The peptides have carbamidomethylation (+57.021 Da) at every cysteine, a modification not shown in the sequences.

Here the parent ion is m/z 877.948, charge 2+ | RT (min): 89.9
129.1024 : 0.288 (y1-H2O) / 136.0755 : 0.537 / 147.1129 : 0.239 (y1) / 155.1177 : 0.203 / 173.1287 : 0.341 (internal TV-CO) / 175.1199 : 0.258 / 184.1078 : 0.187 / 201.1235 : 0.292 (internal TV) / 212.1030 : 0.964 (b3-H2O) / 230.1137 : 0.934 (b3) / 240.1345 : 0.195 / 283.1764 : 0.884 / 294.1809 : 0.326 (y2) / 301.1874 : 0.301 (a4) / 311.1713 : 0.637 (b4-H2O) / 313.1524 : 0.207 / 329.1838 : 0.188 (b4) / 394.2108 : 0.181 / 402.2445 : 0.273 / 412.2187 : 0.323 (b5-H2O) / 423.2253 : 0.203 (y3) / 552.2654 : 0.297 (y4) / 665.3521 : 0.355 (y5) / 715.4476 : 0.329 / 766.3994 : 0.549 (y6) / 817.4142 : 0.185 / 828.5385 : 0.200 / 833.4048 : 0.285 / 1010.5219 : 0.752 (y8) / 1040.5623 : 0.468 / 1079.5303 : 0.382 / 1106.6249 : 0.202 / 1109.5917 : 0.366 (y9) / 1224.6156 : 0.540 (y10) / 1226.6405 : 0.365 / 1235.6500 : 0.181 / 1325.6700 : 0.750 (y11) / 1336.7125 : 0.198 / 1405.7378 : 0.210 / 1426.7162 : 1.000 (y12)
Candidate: AGTVTTDVMLTLEEFK (near certain, 99%)
Mods: none | Calculated mass: 1753.8808 Da | Explained intensity: 62% | Species: Ectocarpus siliculosus | Measured neutral mass: 1753.881 Da

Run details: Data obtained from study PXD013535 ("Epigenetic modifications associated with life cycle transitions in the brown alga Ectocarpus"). Organism: Ectocarpus siliculosus. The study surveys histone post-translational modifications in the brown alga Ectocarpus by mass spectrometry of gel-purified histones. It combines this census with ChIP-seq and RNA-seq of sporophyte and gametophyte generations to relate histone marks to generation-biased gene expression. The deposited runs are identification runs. Experimental condition: strain: Ec32; material: histones from isolated nuclei; extract: acid-extracted histones, SDS-PAGE gel band, protease digest. The protease here was trypsin. Acquired on Q Exactive HF-X with HCD.